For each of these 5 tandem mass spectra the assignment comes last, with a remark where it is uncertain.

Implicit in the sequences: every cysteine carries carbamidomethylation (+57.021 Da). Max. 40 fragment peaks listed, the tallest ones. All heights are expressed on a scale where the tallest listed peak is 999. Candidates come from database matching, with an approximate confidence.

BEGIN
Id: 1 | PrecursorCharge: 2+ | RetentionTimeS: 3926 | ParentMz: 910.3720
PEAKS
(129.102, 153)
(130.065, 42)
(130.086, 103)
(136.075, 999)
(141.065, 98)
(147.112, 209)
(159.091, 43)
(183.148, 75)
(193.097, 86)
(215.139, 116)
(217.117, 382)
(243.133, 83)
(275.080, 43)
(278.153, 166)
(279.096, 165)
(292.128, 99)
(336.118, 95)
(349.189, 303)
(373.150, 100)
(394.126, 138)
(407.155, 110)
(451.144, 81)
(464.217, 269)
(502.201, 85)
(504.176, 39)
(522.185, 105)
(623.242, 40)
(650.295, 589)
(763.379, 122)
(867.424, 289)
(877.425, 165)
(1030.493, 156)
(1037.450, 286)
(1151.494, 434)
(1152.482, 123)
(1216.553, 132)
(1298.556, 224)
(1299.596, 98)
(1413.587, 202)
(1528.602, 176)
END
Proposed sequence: AGYDDFNCNIWDAMK (prob. 99%)
What each peak is: 136.075 -> imm Y; 650.295 -> y5; 1151.494 -> y9; 349.189 -> y3; 1037.450 -> y8; 464.217 -> y4; 1298.556 -> y10; 147.112 -> y1; 1413.587 -> y11; 1528.602 -> y12; 278.153 -> y2; 279.096 -> YD internal; 877.425 -> y7; 129.102 -> y1-18; 394.126 -> YDD internal; 763.379 -> y6; 407.155 -> b4; 522.185 -> b5; 130.086 -> y1-17; 373.150 -> WDA internal; 292.128 -> b3; 336.118 -> GYD internal; 451.144 -> GYDD internal; 159.091 -> imm W; 275.080 -> NC internal; 504.176 -> b5-18

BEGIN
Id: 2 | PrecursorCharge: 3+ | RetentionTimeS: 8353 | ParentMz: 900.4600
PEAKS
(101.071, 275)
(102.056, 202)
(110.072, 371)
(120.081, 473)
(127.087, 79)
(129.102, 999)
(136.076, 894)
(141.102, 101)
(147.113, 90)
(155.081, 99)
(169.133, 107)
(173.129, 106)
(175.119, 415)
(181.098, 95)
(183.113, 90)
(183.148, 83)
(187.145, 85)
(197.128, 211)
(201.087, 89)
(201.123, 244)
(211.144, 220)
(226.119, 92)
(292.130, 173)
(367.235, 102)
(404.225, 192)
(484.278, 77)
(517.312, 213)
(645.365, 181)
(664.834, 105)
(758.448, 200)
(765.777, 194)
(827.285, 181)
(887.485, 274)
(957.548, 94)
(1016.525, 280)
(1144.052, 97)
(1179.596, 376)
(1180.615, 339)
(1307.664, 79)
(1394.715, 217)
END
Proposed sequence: RSKDEAEALYQTKYQ(+0.98)ELQITAGR (prob. 90%)
What each peak is: 136.076 -> imm Y; 175.119 -> y1; 1179.596 -> y10; 1016.525 -> y9; 101.071 -> imm Q; 887.485 -> y8; 517.312 -> y5; 102.056 -> imm E; 758.448 -> y7; 404.225 -> y4; 645.365 -> y6; 484.278 -> ELQI internal

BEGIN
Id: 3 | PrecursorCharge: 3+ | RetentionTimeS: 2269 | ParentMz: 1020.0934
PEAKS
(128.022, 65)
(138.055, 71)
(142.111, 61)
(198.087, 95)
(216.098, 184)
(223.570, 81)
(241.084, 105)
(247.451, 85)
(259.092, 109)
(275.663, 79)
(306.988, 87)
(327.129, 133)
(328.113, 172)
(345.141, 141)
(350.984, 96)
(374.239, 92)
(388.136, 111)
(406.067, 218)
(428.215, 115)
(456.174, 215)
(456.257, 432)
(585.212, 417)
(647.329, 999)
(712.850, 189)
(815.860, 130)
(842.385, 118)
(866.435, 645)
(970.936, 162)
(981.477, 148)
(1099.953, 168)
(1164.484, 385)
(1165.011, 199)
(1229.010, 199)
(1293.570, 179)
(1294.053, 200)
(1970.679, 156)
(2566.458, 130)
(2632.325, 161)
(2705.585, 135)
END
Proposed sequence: QESQEEEEEEEEEMPSKDPSPEPPSR (prob. 90%)
What each peak is: 647.329 -> y12^2; 866.435 -> y8; 456.257 -> y4; 585.212 -> b5-17; 1164.484 -> y20^2; 456.174 -> b4-17; 1229.010 -> y21^2; 712.850 -> y13^2; 216.098 -> SQ internal; 328.113 -> b3-17; 1099.953 -> y19^2; 970.936 -> y17^2; 981.477 -> y9; 345.141 -> b3; 327.129 -> b3-18; 428.215 -> PSKD internal; 388.136 -> EEE internal; 259.092 -> EE internal; 241.084 -> b2-17; 198.087 -> SQ-18 internal

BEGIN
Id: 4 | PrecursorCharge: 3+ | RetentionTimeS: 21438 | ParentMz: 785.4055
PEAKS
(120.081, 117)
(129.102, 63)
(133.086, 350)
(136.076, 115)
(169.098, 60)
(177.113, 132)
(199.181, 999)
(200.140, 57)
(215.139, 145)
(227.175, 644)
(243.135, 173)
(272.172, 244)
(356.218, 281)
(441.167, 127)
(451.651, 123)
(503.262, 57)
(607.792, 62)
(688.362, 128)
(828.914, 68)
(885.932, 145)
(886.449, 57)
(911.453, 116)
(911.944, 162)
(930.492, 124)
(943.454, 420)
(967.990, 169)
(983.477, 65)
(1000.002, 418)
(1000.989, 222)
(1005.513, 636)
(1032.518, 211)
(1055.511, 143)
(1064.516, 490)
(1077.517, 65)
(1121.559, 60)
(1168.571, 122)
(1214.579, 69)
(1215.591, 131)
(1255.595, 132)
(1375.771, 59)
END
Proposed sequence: LLEIDNSELLHM(+15.99)LESPESLR (prob. 90%)
What each peak is: 199.181 -> a2; 227.175 -> b2; 1064.516 -> y18^2; 943.454 -> y16^2; 1000.002 -> y17^2; 356.218 -> b3; 1032.518 -> y18-64^2; 243.135 -> LE internal; 967.990 -> y17-64^2; 885.932 -> y15^2; 215.139 -> LE-28 internal; 1055.511 -> y18-18^2; 688.362 -> y6; 930.492 -> y8; 911.453 -> y16-64^2; 1214.579 -> y10; 828.914 -> y14^2; 1077.517 -> y9; 607.792 -> y10^2

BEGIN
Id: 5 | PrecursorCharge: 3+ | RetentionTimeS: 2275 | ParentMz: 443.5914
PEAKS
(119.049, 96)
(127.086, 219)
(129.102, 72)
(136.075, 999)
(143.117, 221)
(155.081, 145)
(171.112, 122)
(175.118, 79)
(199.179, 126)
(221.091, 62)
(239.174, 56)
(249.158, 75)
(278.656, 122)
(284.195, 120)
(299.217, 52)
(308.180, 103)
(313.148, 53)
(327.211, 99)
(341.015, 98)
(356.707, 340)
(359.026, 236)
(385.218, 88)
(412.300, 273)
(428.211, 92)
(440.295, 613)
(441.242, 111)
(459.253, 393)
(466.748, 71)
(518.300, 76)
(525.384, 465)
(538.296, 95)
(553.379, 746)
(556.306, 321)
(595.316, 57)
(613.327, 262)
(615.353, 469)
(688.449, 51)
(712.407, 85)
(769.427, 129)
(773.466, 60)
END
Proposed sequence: (+42.01)-KGVLLYGPPGTGK (prob. 65%); (+42.01)-KGVILYGPPGTGK (prob. 25%)
What each peak is, taking the likeliest candidate: 136.075 -> imm Y; 459.253 -> y5; 556.306 -> y6; 613.327 -> y7; 143.117 -> a1; 127.086 -> GP-28 internal; 155.081 -> GP internal; 278.656 -> y6^2; 171.112 -> b1; 441.242 -> y5-18; 538.296 -> y6-18; 129.102 -> y1-18; 221.091 -> YG internal; 595.316 -> y7-18; 313.148 -> PGTG internal

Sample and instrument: Source species: Homo sapiens. Dissociation method: HCD.